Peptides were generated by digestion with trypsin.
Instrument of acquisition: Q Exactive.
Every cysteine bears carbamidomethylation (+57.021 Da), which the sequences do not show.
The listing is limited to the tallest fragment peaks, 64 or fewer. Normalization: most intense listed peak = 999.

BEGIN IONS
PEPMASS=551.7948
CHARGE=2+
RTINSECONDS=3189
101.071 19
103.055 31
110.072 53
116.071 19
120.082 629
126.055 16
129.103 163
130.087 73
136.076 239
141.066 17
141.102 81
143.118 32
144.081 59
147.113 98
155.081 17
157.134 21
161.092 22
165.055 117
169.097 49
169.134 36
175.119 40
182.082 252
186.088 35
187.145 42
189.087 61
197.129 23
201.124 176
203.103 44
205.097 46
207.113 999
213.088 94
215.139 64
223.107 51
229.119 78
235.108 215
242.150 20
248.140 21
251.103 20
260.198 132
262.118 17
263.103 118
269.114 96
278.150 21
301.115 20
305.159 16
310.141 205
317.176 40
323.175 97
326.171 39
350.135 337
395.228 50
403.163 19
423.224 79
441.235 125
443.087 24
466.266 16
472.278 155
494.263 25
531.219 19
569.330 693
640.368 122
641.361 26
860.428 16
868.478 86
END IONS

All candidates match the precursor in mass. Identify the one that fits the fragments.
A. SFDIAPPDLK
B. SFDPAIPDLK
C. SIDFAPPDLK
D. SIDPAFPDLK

A, peptide SFDIAPPDLK. b and y ions matched: 8 for A, 6 for B, 6 for C and 4 for D.

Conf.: firm
Assignments: 120.08 imm F, 129.10 y1-H2O+, 130.09 y1-NH3+, 141.10 internal AP-CO, 147.11 y1+, 169.10 internal AP, 201.12 internal DI-CO, 207.11 a2+, 213.09 internal PD, 229.12 internal DI, 235.11 b2+, 260.20 y2+, 263.10 internal FD, 310.14 internal PPD, 326.17 internal PDL, 350.14 b3+, 423.22 internal PPDL, 472.28 y4+, 569.33 y5+, 640.37 y6+, 868.48 y8+